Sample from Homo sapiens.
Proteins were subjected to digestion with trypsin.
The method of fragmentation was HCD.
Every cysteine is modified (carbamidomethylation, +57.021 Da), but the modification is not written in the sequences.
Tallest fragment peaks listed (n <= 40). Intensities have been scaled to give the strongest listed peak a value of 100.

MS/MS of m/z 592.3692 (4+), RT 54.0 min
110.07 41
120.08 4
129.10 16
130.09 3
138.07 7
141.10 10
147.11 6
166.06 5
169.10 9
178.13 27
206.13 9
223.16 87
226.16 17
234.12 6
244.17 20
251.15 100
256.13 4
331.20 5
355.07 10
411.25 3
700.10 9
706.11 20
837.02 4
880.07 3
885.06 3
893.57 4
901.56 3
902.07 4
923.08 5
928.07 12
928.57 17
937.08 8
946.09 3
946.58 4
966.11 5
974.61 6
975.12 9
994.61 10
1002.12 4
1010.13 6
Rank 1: HLPASYLYRVVLLRLKLSPK
Certainty: 90%
Calculated mass: 2365.4362 Da
Error: +4.9 ppm
Matched intensity: 69%
Organism: Homo sapiens
Measured neutral mass: 2365.448 Da
Stretches of unproven order: H1-L2, S5-L17
Fragment ions:
147.11 y1+
244.17 y2+
331.20 y3+
974.61 y16++
1010.13 y17++
706.11 y18+++
251.15 b2+
129.10 y1-H2O+
130.09 y1-NH3+
226.16 y2-H2O+
966.11 y16-NH3++
223.16 a2+
141.10 int. PA-CO
169.10 int. PA
256.13 int. PAS
110.07 imm(H)
975.12 y16++ iso1